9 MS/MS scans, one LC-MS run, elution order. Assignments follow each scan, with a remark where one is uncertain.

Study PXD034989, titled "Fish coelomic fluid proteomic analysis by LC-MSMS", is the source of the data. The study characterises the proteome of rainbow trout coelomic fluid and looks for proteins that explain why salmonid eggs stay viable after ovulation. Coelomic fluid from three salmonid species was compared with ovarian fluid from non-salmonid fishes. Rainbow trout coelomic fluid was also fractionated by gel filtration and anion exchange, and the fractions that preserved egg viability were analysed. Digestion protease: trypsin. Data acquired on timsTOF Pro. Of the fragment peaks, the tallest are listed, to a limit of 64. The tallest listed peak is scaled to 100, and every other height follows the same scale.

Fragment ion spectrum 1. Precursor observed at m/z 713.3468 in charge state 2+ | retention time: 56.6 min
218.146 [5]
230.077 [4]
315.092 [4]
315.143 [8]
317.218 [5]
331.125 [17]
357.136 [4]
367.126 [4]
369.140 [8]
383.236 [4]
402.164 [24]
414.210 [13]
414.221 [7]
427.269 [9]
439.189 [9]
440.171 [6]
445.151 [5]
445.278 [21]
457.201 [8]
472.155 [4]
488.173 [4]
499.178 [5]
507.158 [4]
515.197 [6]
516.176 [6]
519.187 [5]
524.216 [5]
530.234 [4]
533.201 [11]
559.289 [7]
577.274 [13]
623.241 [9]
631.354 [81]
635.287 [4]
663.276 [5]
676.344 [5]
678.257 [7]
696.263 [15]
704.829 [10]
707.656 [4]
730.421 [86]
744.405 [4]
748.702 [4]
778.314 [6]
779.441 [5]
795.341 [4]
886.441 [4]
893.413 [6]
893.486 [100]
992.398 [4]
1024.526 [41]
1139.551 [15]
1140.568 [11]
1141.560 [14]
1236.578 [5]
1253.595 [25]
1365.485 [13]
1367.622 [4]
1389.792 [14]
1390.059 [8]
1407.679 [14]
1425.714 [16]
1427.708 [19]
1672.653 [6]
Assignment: ATNDMYVWQVAK, 0.99
Calculated mass: 1424.6758 Da; Matched intensity: 64%; Order not fixed by the main ion series: A1-T2, V10-K12
Fragment matches: int(ND) at 230.077; int(WQ) at 315.143; y(3) at 317.218; int(TND) at 331.125; b(4) at 402.164; int(VWQ) at 414.210; y(4)-H2O at 427.269; y(4) at 445.278; b(5)-NH3 at 516.176; b(5) at 533.201; int(YVWQ) at 577.274; y(5) at 631.354; b(6)-H2O at 678.257; b(6) at 696.263; parent-NH3++ at 704.829; y(6) at 730.421; y(7) at 893.486; y(8) at 1024.526; y(9) at 1139.551; y(10)-NH3 at 1236.578; y(10) at 1253.595

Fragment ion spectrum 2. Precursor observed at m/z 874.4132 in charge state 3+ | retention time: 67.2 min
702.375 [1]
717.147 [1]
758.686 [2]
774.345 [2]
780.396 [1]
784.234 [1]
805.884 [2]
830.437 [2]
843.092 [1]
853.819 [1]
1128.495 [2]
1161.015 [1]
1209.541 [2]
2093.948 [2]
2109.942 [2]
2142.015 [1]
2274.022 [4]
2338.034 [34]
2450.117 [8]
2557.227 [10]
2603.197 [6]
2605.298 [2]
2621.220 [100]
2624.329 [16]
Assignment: GLLPM(+15.99)PRPEEEEVDKEFEM(+15.99)WK, 0.60
Fragment matches: y(8) at 1128.495; y(18)-NH3++ at 1161.015; y(9)-H2O at 1209.541; y(16) at 2093.948; b(18) at 2142.015; y(18) at 2338.034; parent at 2621.220

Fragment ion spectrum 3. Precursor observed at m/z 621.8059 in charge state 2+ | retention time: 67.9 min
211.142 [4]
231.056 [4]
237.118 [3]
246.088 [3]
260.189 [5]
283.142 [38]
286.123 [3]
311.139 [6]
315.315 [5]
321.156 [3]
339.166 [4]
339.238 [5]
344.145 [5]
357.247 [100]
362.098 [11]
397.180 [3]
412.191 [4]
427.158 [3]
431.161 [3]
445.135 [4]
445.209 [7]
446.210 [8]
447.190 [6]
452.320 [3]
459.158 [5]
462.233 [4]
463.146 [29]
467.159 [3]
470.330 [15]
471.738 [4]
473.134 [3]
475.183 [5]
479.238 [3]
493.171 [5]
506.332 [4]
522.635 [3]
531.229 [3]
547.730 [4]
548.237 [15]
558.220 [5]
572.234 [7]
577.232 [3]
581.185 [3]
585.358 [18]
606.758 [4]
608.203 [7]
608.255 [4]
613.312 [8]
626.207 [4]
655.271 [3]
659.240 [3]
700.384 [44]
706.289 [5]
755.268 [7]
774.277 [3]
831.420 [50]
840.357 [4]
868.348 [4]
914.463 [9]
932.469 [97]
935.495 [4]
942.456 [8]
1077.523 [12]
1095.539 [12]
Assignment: FYTMDDIPLK, 0.99
Calculated mass: 1241.6002 Da; Matched intensity: 71%; Order not fixed by the main ion series: P8-K10
Fragment matches: int(IP) at 211.142; a(2) at 283.142; b(2) at 311.139; y(3)-H2O at 339.238; int(DDI) at 344.145; y(3) at 357.247; int(MDD) at 362.098; b(3) at 412.191; y(4)-H2O at 452.320; int(TMDD) at 463.146; y(4) at 470.330; int(MDDI) at 475.183; y(5) at 585.358; y(6) at 700.384; b(6)-H2O at 755.268; y(7) at 831.420; b(7)-H2O at 868.348; y(8)-H2O at 914.463; y(8) at 932.469; y(9)-H2O at 1077.523; y(9) at 1095.539

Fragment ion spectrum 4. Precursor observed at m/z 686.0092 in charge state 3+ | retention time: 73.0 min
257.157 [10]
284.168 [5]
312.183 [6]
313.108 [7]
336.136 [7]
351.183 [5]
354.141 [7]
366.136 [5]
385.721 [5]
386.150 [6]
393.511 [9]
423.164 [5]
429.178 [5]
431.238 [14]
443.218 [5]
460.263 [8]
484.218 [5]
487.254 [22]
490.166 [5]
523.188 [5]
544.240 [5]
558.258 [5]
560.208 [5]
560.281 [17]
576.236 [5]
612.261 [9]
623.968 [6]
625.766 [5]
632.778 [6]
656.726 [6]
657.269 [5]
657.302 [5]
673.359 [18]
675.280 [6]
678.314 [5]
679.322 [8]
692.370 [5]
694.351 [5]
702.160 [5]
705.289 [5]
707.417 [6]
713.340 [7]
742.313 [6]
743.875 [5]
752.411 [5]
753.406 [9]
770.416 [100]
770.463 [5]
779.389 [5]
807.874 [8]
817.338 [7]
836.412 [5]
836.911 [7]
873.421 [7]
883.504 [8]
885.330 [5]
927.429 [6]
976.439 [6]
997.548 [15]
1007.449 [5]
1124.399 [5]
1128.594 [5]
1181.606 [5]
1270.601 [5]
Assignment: GLSQGGALDMENIPLEFHK, 0.90
Calculated mass: 2055.0095 Da; Matched intensity: 42%; Order not fixed by the main ion series: G1-G5, G6-E11, H18-K19
Fragment matches: y(2) at 284.168; y(3) at 431.238; b(5) at 443.218; int(PLEF) at 487.254; y(4) at 560.281; y(5) at 673.359; y(11)-NH3++ at 678.314; y(6)-H2O at 752.411; y(6)-NH3 at 753.406; y(6) at 770.416; y(7) at 883.504; y(8) at 997.548

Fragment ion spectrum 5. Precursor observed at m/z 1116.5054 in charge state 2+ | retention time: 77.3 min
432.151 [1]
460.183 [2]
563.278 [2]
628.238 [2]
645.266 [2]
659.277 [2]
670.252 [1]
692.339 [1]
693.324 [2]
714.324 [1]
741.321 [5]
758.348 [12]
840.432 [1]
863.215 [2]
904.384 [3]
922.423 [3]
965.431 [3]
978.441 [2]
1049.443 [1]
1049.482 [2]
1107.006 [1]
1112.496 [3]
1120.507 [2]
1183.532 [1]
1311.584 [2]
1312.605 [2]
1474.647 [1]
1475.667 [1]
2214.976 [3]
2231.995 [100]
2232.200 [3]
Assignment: VC(+57.02)AEANIYGAAFC(+57.02)IESEATR, 0.90
Calculated mass: 2230.9987 Da; Matched intensity: 86%; Order not fixed by the main ion series: V1-E4, A5-N6, C13-E15, S16-R20
Fragment matches: int(C(+57.02)AEA) at 432.151; b(4) at 460.183; y(5) at 563.278; b(6)-NH3 at 628.238; b(6) at 645.266; b(7)-NH3 at 741.321; b(7) at 758.348; b(8)-NH3 at 904.384; y(8) at 965.431; b(9) at 978.441; b(10) at 1049.482; y(9) at 1112.496; b(11) at 1120.507; y(10) at 1183.532; y(12) at 1311.584; y(13) at 1474.647; parent at 2231.995

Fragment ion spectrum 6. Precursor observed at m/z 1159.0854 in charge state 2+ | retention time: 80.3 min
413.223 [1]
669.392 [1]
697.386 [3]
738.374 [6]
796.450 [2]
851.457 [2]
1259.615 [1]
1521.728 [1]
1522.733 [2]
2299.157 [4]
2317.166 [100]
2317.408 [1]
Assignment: GQGILEVVTYYNELPEVHEK, 0.60
Fragment matches: a(7) at 669.392; b(7) at 697.386; y(6) at 738.374; b(8) at 796.450; y(7) at 851.457; y(12) at 1521.728; y(12) M+1 at 1522.733; parent at 2317.166

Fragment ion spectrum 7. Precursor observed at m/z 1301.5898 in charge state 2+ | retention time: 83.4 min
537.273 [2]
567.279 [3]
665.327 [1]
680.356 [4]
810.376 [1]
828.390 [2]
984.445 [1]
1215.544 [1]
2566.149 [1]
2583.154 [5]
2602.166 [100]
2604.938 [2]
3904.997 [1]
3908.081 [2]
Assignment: EFLFQYSSGSSAQSGC(+57.02)SVLDSAFK, 0.60
Fragment matches: b(4) at 537.273; y(5) at 567.279; b(5) at 665.327; y(6) at 680.356; b(6)-H2O at 810.376; b(6) at 828.390; b(8)-H2O at 984.445; b(11)-H2O at 1215.544; parent at 2602.166

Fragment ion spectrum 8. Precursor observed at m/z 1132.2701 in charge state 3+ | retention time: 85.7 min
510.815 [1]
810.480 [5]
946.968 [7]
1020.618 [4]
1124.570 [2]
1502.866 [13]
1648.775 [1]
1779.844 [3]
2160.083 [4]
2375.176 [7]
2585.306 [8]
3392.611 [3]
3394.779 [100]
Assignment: HYAHPIAMDSLLTSQGGLPGISGAPLPPIQTVR, 0.60
Fragment matches: y(9)++ at 510.815; y(7) at 810.480; b(18)++ at 946.968; y(9) at 1020.618; y(15) at 1502.866; b(15)-NH3 at 1648.775; b(17) at 1779.844; b(21) at 2160.083; b(24) at 2375.176; b(26) at 2585.306; parent at 3394.779

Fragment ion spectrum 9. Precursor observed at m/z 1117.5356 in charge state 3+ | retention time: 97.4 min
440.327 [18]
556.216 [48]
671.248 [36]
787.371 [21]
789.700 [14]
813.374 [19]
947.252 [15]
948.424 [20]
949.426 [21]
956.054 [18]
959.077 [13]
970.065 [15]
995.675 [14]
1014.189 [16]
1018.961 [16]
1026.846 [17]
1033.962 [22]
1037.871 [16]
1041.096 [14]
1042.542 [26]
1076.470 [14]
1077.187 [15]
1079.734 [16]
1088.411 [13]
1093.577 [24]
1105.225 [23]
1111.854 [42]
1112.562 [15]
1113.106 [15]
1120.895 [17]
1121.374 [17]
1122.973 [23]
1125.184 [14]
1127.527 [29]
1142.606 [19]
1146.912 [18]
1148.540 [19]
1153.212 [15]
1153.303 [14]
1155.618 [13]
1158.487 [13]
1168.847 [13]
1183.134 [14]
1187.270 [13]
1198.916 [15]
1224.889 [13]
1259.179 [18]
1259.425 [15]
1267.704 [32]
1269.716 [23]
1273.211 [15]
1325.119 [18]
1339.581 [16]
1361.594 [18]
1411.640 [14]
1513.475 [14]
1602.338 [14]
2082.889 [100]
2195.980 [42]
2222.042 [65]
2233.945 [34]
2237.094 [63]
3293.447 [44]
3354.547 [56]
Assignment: LPMTGGAAMLVLLPDEDVDYTSIDEEITGER, 0.60
Fragment matches: y(8) at 948.424; y(8) M+1 at 949.426; b(11) at 1042.542; parent-NH3+++ at 1111.854; y(10) at 1148.540; b(12) at 1155.618; y(18) at 2082.889; y(19) at 2195.980